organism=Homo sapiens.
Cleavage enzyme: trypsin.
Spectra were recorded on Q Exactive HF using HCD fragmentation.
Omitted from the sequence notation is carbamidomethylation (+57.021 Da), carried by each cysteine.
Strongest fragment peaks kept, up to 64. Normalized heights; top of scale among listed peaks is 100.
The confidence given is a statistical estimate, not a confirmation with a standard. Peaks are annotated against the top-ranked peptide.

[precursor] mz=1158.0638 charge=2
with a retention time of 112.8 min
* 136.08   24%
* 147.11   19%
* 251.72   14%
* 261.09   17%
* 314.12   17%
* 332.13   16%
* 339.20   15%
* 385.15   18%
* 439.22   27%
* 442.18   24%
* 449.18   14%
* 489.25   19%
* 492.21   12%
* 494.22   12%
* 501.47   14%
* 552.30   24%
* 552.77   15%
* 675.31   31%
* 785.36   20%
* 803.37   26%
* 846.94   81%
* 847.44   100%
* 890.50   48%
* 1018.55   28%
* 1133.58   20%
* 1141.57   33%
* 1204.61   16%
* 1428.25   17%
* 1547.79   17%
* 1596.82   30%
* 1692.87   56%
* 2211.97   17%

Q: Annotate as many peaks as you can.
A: imm Y at 136.08 | y1 at 147.11 | b2 at 261.09 | b3-H2O at 314.12 | b3 at 332.13 | internal QPI at 339.20 | b4-H2O at 385.15 | y3 at 439.22 | b5-H2O at 442.18 | internal PPFF at 489.25 | y4 at 552.30 | internal PPFFAD at 675.31 | y14(2+) at 846.94 | y14(2+) isotope at 847.44 | y7 at 890.50 | y8 at 1018.55 | y9 at 1133.58 | y10 at 1204.61 | y14 at 1692.87

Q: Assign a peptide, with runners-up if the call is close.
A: {"EMAAGYPPFFADQPIQIYEK": "90%"}

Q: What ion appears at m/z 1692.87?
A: The peak at m/z 1692.87 belongs to y14, i.e. the last 14 residues (PPFFADQPIQIYEK), charge 1+.

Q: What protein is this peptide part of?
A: cAMP-dependent protein kinase catalytic subunit alpha (PRKACA, P17612), residues 231 to 250 (other genes whose proteins hold it: 1).